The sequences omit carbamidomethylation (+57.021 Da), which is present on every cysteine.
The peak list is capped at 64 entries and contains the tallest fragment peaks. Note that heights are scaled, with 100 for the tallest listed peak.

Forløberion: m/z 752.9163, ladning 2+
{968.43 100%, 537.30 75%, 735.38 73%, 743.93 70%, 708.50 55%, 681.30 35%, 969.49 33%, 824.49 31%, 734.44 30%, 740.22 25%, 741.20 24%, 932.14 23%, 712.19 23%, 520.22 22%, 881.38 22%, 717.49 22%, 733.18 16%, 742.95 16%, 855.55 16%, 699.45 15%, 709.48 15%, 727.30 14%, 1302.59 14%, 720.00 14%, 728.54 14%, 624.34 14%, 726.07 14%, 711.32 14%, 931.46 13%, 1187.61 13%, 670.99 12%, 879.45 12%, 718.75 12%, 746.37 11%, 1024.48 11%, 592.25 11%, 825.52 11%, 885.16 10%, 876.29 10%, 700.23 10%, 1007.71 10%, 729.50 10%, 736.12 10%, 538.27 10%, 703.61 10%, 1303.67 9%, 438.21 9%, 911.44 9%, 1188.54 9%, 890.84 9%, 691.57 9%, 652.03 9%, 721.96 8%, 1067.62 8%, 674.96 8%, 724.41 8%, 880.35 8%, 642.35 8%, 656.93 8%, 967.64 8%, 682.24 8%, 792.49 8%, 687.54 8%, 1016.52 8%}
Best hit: LNPLVSSLSLYDIA (confidence 0.99)
Modifications: none; Formula: C69H113N15O22; Backbone bonds with an ion: 9 of 13; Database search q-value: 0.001; Measured neutral mass: 1503.818 Da; Specificity: one end was not made by the enzyme; Stretches of unproven order: L1-L4, I13-A14
Annotation: y9+ = 968.43; b5+ = 537.30; p-H2O++ = 743.93; y6+ = 681.30; y9+ iso1 = 969.49; b8+ = 824.49; b5-NH3+ = 520.22; y8+ = 881.38; b12+ = 1302.59; b6+ = 624.34; b7+ = 711.32; b11+ = 1187.61; b10+ = 1024.48; b8+ iso1 = 825.52; b5+ iso1 = 538.27; b12+ iso1 = 1303.67; b4+ = 438.21; b9+ = 911.44; b11+ iso1 = 1188.54; y10+ = 1067.62; y6+ iso1 = 682.24

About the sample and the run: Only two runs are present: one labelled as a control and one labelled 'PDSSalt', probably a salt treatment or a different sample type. Protein digestion was performed with trypsin. Tandem mass spectra were obtained by CID. Expect fragment mass errors of up to 0.5 m/z.